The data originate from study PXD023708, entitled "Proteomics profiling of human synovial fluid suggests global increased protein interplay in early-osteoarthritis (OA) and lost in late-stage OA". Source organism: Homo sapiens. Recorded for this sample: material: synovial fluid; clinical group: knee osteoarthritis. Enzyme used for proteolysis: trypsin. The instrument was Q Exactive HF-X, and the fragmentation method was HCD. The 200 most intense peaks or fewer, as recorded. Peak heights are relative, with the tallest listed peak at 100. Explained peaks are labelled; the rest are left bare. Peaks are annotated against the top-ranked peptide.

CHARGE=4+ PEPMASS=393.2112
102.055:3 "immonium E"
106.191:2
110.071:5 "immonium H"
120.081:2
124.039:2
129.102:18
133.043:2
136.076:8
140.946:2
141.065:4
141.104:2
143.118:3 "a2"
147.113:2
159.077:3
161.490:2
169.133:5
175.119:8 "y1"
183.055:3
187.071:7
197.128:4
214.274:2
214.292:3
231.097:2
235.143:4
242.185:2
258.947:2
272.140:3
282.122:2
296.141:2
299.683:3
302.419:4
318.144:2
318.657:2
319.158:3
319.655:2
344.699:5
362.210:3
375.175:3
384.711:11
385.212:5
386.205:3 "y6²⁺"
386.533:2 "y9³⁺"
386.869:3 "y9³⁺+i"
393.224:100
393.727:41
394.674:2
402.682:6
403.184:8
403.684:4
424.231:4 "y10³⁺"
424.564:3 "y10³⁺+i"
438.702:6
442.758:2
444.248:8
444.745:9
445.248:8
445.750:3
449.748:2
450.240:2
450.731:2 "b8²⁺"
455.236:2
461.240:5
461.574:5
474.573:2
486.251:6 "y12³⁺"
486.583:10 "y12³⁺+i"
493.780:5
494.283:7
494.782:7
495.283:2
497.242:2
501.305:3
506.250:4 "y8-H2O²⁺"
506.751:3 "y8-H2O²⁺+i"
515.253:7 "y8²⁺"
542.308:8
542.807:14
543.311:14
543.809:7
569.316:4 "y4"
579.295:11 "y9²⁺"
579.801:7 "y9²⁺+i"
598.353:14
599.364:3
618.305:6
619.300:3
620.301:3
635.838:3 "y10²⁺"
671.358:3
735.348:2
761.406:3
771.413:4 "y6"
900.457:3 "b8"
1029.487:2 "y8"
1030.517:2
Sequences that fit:
1) IGEIKEETTSH[Carbamidomethyl]LR | 70%
2) something else | 30%